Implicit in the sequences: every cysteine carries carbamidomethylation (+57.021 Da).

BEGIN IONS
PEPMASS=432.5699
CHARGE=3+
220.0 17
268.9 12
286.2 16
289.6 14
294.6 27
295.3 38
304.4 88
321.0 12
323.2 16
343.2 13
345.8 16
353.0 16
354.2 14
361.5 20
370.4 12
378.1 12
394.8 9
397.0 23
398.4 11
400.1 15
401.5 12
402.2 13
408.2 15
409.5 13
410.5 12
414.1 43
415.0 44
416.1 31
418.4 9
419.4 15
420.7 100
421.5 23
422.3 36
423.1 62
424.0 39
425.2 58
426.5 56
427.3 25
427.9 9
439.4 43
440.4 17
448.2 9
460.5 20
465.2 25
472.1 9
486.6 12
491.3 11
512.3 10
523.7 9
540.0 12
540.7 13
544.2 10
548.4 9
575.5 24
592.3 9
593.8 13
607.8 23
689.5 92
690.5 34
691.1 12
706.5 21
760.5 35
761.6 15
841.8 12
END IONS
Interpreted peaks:
| m/z | ion |
|---|---|
| 460.5 | y(4) |
| 689.5 | y(6) |
| 760.5 | y(7) |
| 465.2 | y(9)^2+ |
| 439.4 | b(5) |
| 268.9 | b(6)^2+ |
| 304.4 | b(7)^2+ |
| 361.5 | b(8)^2+ |
| 295.3 | b(7)-H2O^2+ |
| 540.0 | b(11)^2+ or y(11)-H2O^2+ |
| 575.5 | y(5) or b(12)^2+ |
| 440.4 | b(5) isotope |
| 690.5 | y(6) isotope |
| 761.6 | y(7) isotope |
Candidate peptides:
  AKAPAPANDELAK 0.95
Modified residues: none | Chemical formula: C56H94N16O19 | Theoretical neutral mass: 1294.6881 Da | Precursor mass error: -0.2 ppm | Matched intensity: 31% | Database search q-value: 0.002 | Protein match: Chlorophyll a-b binding protein, chloroplastic (Lhcb5-1, D8S9D6) | Organism: Selaginella moellendorffii

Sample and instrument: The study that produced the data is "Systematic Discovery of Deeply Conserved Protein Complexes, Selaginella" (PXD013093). Organism: Selaginella moellendorffii. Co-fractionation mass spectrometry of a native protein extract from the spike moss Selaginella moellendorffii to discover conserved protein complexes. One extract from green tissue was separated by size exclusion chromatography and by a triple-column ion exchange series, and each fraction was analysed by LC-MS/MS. The sample: run type: fraction series; material: green tissue; extract: native protein extract, size exclusion chromatography; fraction: SEC fraction 33. Enzyme used for proteolysis: trypsin. Spectra from Orbitrap Fusion Lumos. The fragment scans are low resolution (about ±0.5 m/z).